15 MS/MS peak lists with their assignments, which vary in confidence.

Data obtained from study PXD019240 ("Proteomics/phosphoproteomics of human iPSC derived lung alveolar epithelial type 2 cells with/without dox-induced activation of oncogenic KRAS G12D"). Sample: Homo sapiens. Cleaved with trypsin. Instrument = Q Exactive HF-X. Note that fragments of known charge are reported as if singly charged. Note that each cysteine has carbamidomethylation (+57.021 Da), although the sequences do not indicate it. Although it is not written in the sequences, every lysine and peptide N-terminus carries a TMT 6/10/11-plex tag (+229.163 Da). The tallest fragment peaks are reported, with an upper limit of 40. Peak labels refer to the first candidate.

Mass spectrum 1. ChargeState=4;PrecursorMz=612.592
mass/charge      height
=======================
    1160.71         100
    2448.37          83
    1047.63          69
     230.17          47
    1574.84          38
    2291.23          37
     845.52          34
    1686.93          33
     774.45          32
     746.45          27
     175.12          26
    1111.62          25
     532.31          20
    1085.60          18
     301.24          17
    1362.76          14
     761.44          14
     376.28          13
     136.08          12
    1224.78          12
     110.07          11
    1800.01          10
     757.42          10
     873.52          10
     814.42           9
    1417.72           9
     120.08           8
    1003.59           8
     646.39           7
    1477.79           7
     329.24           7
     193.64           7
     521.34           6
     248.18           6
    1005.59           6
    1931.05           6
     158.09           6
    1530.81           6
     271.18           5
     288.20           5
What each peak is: 175.12 [y1 +R], 288.20 [y2 +L], 761.44 [y6], 1362.76 [y9 +EKD], 1477.79 [y10 +D], 1574.84 [y11 +P], 193.64 [b1 2+ +R], 646.39 [b3 +YP], 774.45 [b4 +Q], 873.52 [b5 +V], 1085.60 [b7 +PD], 1686.93 [b10 +EKD], 1800.01 [b11 +L], 1931.05 [b12 +M], 158.09 [y1-NH3], 271.18 [y2-NH3], 532.31 [b2-NH3], 757.42 [b4-NH3], 521.34 [a2], 746.45 [a4], 845.52 [a5], 814.42 [internal-PDEKD], 136.08 [Y immonium], 230.17 [intact tag]
Candidate sequences:
  RYPQVPDEKDLMTQLR (very high)
Theoretical neutral mass: 2446.3408 Da | Share of listed intensity explained: 49% | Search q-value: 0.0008 | Taxon: Homo sapiens

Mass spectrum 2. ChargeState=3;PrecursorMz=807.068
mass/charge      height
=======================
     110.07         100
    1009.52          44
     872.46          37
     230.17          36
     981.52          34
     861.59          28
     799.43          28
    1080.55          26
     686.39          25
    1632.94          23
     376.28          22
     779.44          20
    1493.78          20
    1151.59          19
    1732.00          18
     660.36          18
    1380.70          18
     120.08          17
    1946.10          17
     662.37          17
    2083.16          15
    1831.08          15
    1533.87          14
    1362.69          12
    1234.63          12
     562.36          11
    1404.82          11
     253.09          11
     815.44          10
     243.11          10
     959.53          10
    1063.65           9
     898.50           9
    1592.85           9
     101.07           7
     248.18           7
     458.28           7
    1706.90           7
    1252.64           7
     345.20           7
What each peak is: 376.28 [y1 +K], 562.36 [y2 +W], 959.53 [y5 +PNW], 662.37 [b4], 799.43 [b5 +H], 898.50 [b6 +V], 110.07 [H immonium], 120.08 [F immonium], 230.17 [intact tag]
Candidate sequences:
  GDFIHVMDNSDPNWWK (high)
Theoretical neutral mass: 2418.1832 Da | Share of listed intensity explained: 33% | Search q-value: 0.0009 | Taxon: Homo sapiens

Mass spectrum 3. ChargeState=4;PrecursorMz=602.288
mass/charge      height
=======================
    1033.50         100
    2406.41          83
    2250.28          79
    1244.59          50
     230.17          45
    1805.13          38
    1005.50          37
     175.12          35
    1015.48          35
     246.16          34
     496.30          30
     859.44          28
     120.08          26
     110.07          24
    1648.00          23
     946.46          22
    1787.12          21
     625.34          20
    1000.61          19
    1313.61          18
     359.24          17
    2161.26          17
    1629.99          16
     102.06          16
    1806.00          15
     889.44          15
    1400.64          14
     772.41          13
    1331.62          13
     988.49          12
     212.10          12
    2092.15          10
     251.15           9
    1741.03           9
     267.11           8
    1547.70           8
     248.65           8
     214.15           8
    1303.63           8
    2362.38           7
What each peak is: 175.12 [y1 +R], 246.16 [y2 +A], 359.24 [y3 +I], 496.30 [y4 +H], 248.65 [y4 2+], 625.34 [y5 +E], 772.41 [y6 +F], 859.44 [y7 +S], 988.49 [y8 +E], 251.15 [b2 2+ +RD], 889.44 [b5 +QME], 946.46 [b6 +G], 1033.50 [b7 +S], 1244.59 [b9 +PN], 1331.62 [b10 +S], 1547.70 [b12 +SE], 1015.48 [b7-H2O], 1313.61 [b10-H2O], 1400.64 [b11-H2O], 1005.50 [a7], 1303.63 [a10], 212.10 [internal-PN], 267.11 [internal-EH], 102.06 [E immonium], 110.07 [H immonium], 120.08 [F immonium], 230.17 [intact tag]
Candidate sequences:
  RDQMEGSPNSSESFEHIAR (very high)
Theoretical neutral mass: 2405.1233 Da | Share of listed intensity explained: 66% | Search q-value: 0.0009 | Taxon: Homo sapiens

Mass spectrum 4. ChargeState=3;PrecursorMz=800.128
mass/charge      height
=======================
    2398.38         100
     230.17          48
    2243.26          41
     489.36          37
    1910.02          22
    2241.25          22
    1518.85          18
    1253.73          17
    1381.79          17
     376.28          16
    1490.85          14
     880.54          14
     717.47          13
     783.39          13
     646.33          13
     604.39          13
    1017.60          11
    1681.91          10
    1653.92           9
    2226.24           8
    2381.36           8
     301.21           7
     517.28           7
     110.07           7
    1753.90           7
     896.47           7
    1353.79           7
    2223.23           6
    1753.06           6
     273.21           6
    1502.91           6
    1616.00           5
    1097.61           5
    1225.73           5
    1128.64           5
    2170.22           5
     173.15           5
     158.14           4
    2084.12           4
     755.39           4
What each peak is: 376.28 [y1 +K], 489.36 [y2 +L], 604.39 [y3 +D], 717.47 [y4 +I], 880.54 [y5 +Y], 1017.60 [y6 +H], 1502.91 [y8 +KQ], 1616.00 [y9 +L], 1753.06 [y10 +H], 301.21 [b1 +A], 517.28 [b3 +SE], 646.33 [b4 +E], 783.39 [b5 +H], 896.47 [b6 +L], 1253.73 [b7 +K], 1381.79 [b8 +Q], 1518.85 [b9 +H], 1681.91 [b10 +Y], 1910.02 [b12 +ID], 1128.64 [y7-NH3], 273.21 [a1], 755.39 [a5], 1225.73 [a7], 1353.79 [a8], 1490.85 [a9], 1653.92 [a10], 2398.38 [parent], 110.07 [H immonium], 230.17 [intact tag]
Candidate sequences:
  ASEEHLKQHYIDLK (very high)
Theoretical neutral mass: 2397.3625 Da | Share of listed intensity explained: 80% | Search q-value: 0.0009

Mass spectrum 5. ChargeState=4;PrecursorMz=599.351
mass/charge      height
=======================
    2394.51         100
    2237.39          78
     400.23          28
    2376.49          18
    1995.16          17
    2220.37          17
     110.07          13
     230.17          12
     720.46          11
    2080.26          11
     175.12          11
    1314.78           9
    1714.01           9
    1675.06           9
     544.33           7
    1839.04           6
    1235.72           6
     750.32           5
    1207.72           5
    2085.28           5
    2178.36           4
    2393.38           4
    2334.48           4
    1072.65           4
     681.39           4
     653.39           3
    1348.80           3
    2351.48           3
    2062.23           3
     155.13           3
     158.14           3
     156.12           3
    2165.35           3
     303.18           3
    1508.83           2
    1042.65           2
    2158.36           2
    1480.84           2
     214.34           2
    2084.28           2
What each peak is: 175.12 [y1 +R], 303.18 [y2 +Q], 400.23 [y3 +P], 1714.01 [y11], 544.33 [b3 +VTN], 681.39 [b4 +H], 1995.16 [b12], 653.39 [a4], 110.07 [H immonium], 230.17 [intact tag]
Candidate sequences:
  VTNHPSNKVKSDPQR (high)
Theoretical neutral mass: 2393.3748 Da | Share of listed intensity explained: 24% | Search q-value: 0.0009 | Taxon: Homo sapiens

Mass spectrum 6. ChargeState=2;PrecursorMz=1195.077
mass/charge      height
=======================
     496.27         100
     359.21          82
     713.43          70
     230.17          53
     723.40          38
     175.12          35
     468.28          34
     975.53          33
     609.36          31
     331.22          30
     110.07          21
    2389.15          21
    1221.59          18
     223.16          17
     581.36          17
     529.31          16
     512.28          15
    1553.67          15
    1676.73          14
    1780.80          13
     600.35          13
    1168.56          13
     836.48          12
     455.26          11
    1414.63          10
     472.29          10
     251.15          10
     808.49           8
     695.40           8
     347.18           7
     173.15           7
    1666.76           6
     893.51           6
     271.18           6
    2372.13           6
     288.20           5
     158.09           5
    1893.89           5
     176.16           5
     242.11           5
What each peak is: 175.12 [y1 +R], 288.20 [y2 +I], 472.29 [y4 +PS], 529.31 [y5 +G], 600.35 [y6 +A], 713.43 [y7 +I], 975.53 [y9 +FD], 1221.59 [y11 +MD], 1553.67 [y14 +GCD], 1666.76 [y15 +L], 1780.80 [y16 +N], 1893.89 [y17 +I], 359.21 [b1 +E], 496.27 [b2 +H], 609.36 [b3 +I], 723.40 [b4 +N], 836.48 [b5 +L], 893.51 [b6 +G], 1168.56 [b8 +CD], 1414.63 [b10 +MD], 1676.73 [b12 +FD], 158.09 [y1-NH3], 271.18 [y2-NH3], 455.26 [y4-NH3], 512.28 [y5-NH3], 331.22 [a1], 468.28 [a2], 581.36 [a3], 695.40 [a4], 808.49 [a5], 2389.15 [parent], 223.16 [internal-HI-CO], 242.11 [internal-GPS], 251.15 [internal-HI], 110.07 [H immonium], 230.17 [intact tag]
Candidate sequences:
  EHINLGCDMDFDIAGPSIR (very high)
Theoretical neutral mass: 2388.1405 Da | Share of listed intensity explained: 97% | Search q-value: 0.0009 | Taxon: Homo sapiens

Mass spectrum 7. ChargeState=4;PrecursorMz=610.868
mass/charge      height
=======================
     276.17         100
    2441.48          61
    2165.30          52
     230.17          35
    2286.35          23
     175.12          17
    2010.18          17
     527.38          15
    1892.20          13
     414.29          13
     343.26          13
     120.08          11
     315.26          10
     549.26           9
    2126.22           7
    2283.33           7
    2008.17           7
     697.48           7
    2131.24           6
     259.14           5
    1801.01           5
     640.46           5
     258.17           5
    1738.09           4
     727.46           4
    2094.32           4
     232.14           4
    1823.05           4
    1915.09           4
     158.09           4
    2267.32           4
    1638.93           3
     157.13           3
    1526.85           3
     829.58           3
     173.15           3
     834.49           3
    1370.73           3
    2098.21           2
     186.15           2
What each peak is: 175.12 [y1 +R], 276.17 [y2 +T], 549.26 [y5 +TGD], 1801.01 [y12], 2098.21 [y15 +AIL], 343.26 [b1 +I], 414.29 [b2 +A], 527.38 [b3 +I], 640.46 [b4 +L], 697.48 [b5 +G], 1892.20 [b11], 2165.30 [b14 +TGD], 158.09 [y1-NH3], 259.14 [y2-NH3], 315.26 [a1], 120.08 [F immonium], 230.17 [intact tag]
Candidate sequences:
  IAILGFAFKKDTGDTR (very high)
Theoretical neutral mass: 2439.4458 Da | Share of listed intensity explained: 63% | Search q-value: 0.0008 | Taxon: Homo sapiens

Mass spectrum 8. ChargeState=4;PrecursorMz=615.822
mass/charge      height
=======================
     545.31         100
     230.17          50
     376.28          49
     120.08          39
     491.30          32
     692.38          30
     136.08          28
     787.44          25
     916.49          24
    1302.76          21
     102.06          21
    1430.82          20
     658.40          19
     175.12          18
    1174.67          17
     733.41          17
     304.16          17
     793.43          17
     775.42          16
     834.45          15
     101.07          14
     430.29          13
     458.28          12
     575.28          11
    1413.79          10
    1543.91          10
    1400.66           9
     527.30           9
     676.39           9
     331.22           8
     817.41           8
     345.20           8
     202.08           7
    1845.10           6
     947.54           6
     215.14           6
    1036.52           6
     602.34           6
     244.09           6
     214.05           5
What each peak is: 376.28 [y1 +K], 491.30 [y2 +D], 676.39 [y4 +GQ], 733.41 [y5 +G], 834.45 [y6 +T], 947.54 [y7 +L], 331.22 [b1 +T], 430.29 [b2 +V], 545.31 [b3 +D], 692.38 [b4 +F], 793.43 [b5 +T], 1036.52 [b7 +QD], 1400.66 [b10 +SNY], 602.34 [y3-NH3], 527.30 [b3-H2O], 775.42 [b5-H2O], 202.08 [internal-SN], 215.14 [internal-LT], 244.09 [internal-QD], 101.07 [Q immonium], 120.08 [F immonium], 136.08 [Y immonium], 230.17 [intact tag]
Candidate sequences:
  TVDFTQDSNYLLTGGQDK (very high)
Theoretical neutral mass: 2459.2586 Da | Share of listed intensity explained: 66% | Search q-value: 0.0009 | Taxon: Homo sapiens

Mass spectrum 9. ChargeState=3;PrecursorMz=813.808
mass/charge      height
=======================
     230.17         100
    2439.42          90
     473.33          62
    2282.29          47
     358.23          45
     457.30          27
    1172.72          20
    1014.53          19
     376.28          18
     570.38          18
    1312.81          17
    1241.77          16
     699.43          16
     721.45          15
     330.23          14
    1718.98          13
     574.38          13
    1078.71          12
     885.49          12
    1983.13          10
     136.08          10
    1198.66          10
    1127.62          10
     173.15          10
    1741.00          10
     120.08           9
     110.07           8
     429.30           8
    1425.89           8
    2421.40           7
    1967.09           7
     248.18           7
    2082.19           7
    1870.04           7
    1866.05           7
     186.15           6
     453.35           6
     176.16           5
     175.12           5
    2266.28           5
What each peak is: 376.28 [y1 +K], 473.33 [y2 +P], 574.38 [y3 +T], 721.45 [y4 +F], 1078.71 [y5 +K], 1241.77 [y6 +Y], 1312.81 [y7 +A], 1425.89 [y8 +I], 1741.00 [y11 +GEE], 1870.04 [y12 +E], 1983.13 [y13 +L], 2082.19 [y14 +V], 358.23 [b1 +Q], 457.30 [b2 +V], 570.38 [b3 +L], 699.43 [b4 +E], 885.49 [b6 +GE], 1014.53 [b7 +E], 1127.62 [b8 +I], 1198.66 [b9 +A], 1718.98 [b11 +YK], 1866.05 [b12 +F], 1967.09 [b13 +T], 330.23 [a1], 429.30 [a2], 2439.42 [parent], 120.08 [F immonium], 136.08 [Y immonium], 230.17 [intact tag]
Candidate sequences:
  QVLEGEEIAYKFTPK (very high)
Theoretical neutral mass: 2438.4029 Da | Share of listed intensity explained: 83% | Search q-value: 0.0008 | Taxon: Homo sapiens

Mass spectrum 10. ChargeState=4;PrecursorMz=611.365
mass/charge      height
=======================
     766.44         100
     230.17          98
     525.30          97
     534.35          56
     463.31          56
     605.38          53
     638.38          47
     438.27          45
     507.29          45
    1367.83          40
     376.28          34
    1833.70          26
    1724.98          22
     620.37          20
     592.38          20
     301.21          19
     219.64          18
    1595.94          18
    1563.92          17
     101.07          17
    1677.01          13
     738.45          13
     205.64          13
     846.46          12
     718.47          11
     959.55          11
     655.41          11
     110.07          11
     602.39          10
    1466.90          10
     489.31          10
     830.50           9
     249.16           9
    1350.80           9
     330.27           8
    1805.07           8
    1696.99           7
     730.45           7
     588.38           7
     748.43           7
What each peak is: 376.28 [y1 +K], 463.31 [y2 +S], 534.35 [y3 +A], 605.38 [y4 +A], 718.47 [y5 +I], 1563.92 [y10], 1677.01 [y11 +I], 1805.07 [y12 +Q], 301.21 [b1 +A], 438.27 [b2 +H], 219.64 [b2 2+], 525.30 [b3 +S], 638.38 [b4 +I], 766.44 [b5 +Q], 1367.83 [b8 +IMK], 1466.90 [b9 +V], 1595.94 [b10 +E], 1724.98 [b11 +E], 507.29 [b3-H2O], 620.37 [b4-H2O], 748.43 [b5-H2O], 1350.80 [b8-NH3], 738.45 [a5], 1696.99 [a11], 489.31 [internal-MK], 588.38 [internal-MKV], 602.39 [internal-IMK], 730.45 [internal-QIMK], 101.07 [Q immonium], 110.07 [H immonium], 230.17 [intact tag]
Candidate sequences:
  AHSIQIMKVEEIAASK (very high)
Theoretical neutral mass: 2441.4285 Da | Share of listed intensity explained: 89% | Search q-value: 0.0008 | Taxon: Homo sapiens

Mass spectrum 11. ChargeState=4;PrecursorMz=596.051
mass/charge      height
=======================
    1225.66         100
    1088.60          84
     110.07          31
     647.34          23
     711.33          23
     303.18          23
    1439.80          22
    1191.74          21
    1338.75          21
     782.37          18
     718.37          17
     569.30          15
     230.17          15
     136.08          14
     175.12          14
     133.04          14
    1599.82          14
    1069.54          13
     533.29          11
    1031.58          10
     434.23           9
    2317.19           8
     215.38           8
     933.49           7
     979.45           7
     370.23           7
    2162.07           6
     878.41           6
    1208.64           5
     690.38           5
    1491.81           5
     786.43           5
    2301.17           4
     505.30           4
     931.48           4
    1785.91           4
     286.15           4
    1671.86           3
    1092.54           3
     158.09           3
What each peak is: 175.12 [y1 +R], 303.18 [y2 +Q], 1031.58 [y7], 1088.60 [y8 +G], 1225.66 [y9 +H], 1338.75 [y10 +L], 1439.80 [y11 +T], 1599.82 [y12 +C], 434.23 [b2 +M[Oxidation]G], 711.33 [b4 +YN], 782.37 [b5 +A], 158.09 [y1-NH3], 286.15 [y2-NH3], 1208.64 [y9-NH3], 370.23 [b2-CH4SO], 533.29 [b3-CH4SO], 647.34 [b4-CH4SO], 718.37 [b5-CH4SO], 878.41 [b6-CH4SO], 979.45 [b7-CH4SO], 1092.54 [b8-CH4SO], 569.30 [a3], 110.07 [H immonium], 133.04 [C(cam) immonium], 136.08 [Y immonium], 230.17 [intact tag]
Candidate sequences:
  M[Oxidation]GYNACTLHGGKGQEQR (very high)
Theoretical neutral mass: 2380.1782 Da | Share of listed intensity explained: 84% | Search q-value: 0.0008 | Taxon: Homo sapiens

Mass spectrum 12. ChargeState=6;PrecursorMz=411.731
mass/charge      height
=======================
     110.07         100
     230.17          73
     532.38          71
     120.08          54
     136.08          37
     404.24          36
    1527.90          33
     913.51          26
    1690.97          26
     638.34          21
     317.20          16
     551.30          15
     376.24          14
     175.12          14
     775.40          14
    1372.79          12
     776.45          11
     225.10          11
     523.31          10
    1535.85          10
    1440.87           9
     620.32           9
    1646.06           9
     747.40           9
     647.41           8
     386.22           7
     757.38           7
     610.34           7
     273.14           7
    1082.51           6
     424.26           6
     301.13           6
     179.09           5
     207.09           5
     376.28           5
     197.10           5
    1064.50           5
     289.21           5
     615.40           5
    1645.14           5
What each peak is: 175.12 [y1 +R], 532.38 [y2 +K], 647.41 [y3 +D], 776.45 [y4 +E], 913.51 [y5 +H], 424.26 [y6 3+ +K], 1440.87 [y8 +GL], 1527.90 [y9 +S], 1690.97 [y10 +Y], 317.20 [b1 +S], 404.24 [b2 +S], 551.30 [b3 +F], 638.34 [b4 +S], 775.40 [b5 +H], 1082.51 [b8 +YSG], 386.22 [b2-H2O], 620.32 [b4-H2O], 757.38 [b5-H2O], 1064.50 [b8-H2O], 289.21 [a1], 376.24 [a2], 523.31 [a3], 610.34 [a4], 747.40 [a5], 197.10 [internal-SH-CO], 207.09 [internal-SH-H2O], 225.10 [internal-SH], 273.14 [internal-HY-CO], 301.13 [internal-HY], 615.40 [internal-SGLK], 110.07 [H immonium], 120.08 [F immonium], 136.08 [Y immonium], 230.17 [intact tag]
Candidate sequences:
  SSFSHYSGLKHEDKR (very high)
Theoretical neutral mass: 2464.3431 Da | Share of listed intensity explained: 94% | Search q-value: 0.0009 | Taxon: Homo sapiens

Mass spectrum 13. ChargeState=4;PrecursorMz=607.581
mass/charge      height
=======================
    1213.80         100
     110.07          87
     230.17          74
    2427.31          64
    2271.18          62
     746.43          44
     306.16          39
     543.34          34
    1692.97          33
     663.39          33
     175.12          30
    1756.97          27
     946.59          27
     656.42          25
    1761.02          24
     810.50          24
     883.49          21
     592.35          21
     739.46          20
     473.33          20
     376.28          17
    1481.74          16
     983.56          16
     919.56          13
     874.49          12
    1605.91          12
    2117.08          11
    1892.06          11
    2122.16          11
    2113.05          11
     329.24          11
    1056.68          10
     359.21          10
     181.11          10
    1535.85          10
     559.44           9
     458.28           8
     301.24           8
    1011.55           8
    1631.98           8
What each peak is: 175.12 [y1 +R], 306.16 [y2 +M], 1481.74 [y10], 946.59 [b4], 1631.98 [b8], 1761.02 [b9 +E], 1892.06 [b10 +M], 2122.16 [b12 +TE], 559.44 [a1], 2427.31 [parent], 230.17 [intact tag]
Candidate sequences:
  KMLDAKEQEMTEMR (high)
Theoretical neutral mass: 2426.2940 Da | Share of listed intensity explained: 30% | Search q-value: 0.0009 | Taxon: Homo sapiens

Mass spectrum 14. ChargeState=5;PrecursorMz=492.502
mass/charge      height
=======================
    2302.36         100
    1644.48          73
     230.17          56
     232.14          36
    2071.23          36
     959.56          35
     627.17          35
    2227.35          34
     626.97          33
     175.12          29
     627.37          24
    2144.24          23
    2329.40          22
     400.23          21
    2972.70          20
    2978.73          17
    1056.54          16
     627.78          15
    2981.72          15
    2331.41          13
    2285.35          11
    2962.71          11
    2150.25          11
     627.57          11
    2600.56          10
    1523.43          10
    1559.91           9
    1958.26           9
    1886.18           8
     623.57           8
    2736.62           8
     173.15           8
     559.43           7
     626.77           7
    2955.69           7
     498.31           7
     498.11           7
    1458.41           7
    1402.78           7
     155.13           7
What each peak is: 175.12 [y1 +R], 232.14 [y2 +G], 1958.26 [b9], 2227.35 [b12 +PGD], 230.17 [intact tag]
Candidate sequences:
  SEEKTPIKKPGDGR (low)

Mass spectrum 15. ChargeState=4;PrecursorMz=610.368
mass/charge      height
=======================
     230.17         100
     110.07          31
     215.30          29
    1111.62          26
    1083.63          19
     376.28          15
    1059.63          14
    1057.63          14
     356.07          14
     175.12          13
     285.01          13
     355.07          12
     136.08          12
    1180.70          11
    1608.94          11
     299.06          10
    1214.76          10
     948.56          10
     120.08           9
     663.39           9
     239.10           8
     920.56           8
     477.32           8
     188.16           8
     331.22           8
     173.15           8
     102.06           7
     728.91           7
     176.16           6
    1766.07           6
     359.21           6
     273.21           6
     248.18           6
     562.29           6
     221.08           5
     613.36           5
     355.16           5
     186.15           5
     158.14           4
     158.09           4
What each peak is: 376.28 [y1 +K], 477.32 [y2 +T], 663.39 [y4 +GE], 1214.76 [y7 +PPK], 359.21 [b1 +E], 948.56 [b4 +MKT], 1111.62 [b5 +Y], 331.22 [a1], 920.56 [a4], 1083.63 [a5], 102.06 [E immonium], 136.08 [Y immonium], 230.17 [intact tag]
Candidate sequences:
  EMKTYIPPKGETK (very high)
Theoretical neutral mass: 2437.4426 Da | Share of listed intensity explained: 47% | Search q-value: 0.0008 | Taxon: Homo sapiens